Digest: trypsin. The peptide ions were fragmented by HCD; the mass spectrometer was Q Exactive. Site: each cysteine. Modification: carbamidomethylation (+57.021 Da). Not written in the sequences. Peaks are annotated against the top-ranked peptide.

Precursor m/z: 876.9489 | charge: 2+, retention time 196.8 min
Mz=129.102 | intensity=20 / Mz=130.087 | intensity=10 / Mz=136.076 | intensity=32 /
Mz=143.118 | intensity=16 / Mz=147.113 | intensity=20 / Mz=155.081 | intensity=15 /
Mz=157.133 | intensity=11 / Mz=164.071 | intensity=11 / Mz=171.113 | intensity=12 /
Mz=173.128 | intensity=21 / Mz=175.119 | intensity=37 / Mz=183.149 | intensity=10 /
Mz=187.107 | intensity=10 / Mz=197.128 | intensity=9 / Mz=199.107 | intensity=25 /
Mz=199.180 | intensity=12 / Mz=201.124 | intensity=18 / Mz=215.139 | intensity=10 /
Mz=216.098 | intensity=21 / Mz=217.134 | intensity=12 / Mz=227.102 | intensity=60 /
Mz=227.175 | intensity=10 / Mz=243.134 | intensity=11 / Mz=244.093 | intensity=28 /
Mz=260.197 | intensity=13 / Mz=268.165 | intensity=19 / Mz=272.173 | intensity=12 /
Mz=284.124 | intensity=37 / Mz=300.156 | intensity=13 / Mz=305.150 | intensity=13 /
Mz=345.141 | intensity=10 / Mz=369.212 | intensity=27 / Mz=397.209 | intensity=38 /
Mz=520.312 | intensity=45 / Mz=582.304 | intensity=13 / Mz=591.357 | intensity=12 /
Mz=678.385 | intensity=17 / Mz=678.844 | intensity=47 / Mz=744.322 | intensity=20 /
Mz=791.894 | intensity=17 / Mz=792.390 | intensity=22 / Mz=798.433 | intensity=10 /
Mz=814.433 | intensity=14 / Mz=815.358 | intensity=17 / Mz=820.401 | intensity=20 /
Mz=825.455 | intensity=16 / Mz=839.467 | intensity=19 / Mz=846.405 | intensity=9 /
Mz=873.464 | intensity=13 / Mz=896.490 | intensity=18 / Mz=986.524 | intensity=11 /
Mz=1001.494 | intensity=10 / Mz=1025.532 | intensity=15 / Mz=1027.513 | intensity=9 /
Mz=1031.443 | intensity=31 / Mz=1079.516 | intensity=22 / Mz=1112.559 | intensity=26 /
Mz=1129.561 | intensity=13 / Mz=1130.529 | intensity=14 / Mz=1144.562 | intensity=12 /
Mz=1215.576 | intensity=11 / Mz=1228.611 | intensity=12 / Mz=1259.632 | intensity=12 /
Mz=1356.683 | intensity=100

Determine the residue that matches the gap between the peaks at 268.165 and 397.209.
A residue mass of 129.043, that of glutamate (E), matches the observed gap of 129.044.

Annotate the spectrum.
129.10: y1-H2O
130.09: y1-NH3
136.08: imm Y
143.12: a2
147.11: y1
155.08: int. GP
171.11: b2
199.11: int. PE-CO
227.10: int. PE
260.20: y2
268.17: b3
284.12: int. GPE
369.21: a4
397.21: b4
520.31: y4
591.36: y5
678.39: y6
678.84: y12++
791.89: y14++
792.39: y14++ 13C
820.40: y15++
825.46: y7
896.49: y8
1025.53: y9
1112.56: y10
1215.58: b12-H2O
1259.63: y11
1356.68: y12

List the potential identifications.
LGPEPFSEAFSAPYLK, 0.99

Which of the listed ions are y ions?
y1, y2, y4, y5, y6, y7, y8, y9, y10, y11, y12, y14 and y15.

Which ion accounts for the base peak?
m/z 1356.683 is y12: the last 12 residues (PFSEAFSAPYLK), charge 1+.

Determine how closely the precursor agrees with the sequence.
The deviation from the calculated m/z of 876.9458 is +3.5 ppm.